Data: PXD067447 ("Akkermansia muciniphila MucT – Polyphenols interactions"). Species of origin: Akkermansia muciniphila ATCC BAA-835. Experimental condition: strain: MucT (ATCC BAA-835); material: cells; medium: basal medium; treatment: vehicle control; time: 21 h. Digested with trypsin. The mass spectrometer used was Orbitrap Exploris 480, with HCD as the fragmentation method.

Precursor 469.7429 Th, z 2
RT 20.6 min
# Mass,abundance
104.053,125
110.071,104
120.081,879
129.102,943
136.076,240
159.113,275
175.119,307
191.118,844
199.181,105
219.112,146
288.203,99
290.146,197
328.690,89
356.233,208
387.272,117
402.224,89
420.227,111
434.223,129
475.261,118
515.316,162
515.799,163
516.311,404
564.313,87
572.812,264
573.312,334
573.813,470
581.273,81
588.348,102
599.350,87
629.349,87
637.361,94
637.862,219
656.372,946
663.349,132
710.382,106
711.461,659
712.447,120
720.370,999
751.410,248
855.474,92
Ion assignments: y1 +R (175.119), y2 +L (288.203), y3 +V (387.272), y4 +E (516.311), y5 +M(+15.99) (663.349), y6 +G (720.370), y7++ +F (434.223), b2 +AF (219.112), y5-CH4SO (599.350), y6-CH4SO (656.372), y7-CH4SO++ (402.224), a2 (191.118), M immonium (104.053), F immonium (120.081)
Best candidate: AFGM(+15.99)EVLR
Match probability: 99%
Molecular formula: C41H67N11O12S
Calculated mass: 937.4691 Da
Explained intensity: 48%
Backbone bonds with an ion: 7 of 7
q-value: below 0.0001